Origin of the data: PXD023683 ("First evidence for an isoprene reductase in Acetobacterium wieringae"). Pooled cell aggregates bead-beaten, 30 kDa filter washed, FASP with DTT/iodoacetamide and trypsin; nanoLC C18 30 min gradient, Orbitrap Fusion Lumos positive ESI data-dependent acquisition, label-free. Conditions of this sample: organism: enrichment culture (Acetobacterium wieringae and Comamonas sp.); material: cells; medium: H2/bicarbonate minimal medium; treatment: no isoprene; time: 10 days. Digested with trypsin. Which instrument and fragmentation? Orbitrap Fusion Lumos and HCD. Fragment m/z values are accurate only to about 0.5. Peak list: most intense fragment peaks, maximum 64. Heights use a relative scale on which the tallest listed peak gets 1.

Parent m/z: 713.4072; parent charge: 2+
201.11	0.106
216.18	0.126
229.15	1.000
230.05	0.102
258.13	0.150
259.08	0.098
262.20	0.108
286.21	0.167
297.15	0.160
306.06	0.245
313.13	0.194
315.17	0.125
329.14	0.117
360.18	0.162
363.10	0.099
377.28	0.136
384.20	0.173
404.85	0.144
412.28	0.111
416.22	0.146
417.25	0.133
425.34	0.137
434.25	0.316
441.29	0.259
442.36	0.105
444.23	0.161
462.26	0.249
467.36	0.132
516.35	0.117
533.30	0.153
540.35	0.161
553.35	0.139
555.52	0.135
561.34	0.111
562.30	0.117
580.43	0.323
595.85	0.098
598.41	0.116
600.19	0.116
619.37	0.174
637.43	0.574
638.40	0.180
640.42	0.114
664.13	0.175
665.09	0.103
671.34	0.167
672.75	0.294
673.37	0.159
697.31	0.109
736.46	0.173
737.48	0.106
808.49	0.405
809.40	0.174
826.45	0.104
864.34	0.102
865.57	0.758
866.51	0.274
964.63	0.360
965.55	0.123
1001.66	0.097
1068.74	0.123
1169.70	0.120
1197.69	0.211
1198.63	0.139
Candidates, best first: {"GVTGFVGPASKPVPL": 0.99}
Modifications: none
Calculated monoisotopic mass: 1424.8028 Da
Error: -2.0 ppm
Share of listed intensity explained: 47%
Backbone bonds with an ion: 9 of 14
Neutral mass: 1424.800 Da
Termini: one end was not made by the enzyme
Annotated peaks:
229.15	y2
258.13	b3
297.15	b4-H2O
315.17	b4
404.85	y8++
425.34	y4
434.25	a5
444.23	b5-H2O
462.26	b5
533.30	a6
553.35	y5
561.34	b6
640.42	y6
697.31	b8-H2O
808.49	y8
809.40	y8 isotope
865.57	y9
866.51	y9 isotope
964.63	y10
965.55	y10 isotope
1001.66	b11
1169.70	a13
1197.69	b13
1198.63	b13 isotope